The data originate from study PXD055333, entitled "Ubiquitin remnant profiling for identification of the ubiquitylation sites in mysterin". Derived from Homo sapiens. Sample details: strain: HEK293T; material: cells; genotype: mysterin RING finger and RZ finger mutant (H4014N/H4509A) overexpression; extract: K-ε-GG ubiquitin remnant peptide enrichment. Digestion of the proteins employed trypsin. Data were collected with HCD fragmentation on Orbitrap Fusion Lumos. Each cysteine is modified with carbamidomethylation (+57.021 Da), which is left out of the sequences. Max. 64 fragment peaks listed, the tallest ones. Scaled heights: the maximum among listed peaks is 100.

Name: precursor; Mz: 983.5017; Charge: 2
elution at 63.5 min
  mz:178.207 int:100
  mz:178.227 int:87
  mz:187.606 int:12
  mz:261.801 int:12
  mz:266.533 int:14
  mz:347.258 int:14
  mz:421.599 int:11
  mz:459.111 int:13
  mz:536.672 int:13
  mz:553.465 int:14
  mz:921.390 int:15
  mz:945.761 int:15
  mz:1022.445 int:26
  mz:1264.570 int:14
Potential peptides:
- IINTFLK[+114.0429]TSGGMTDPEK (60%)
Peak identities: 921.390 = y(9); 1022.445 = y(10); 1264.570 = y(11)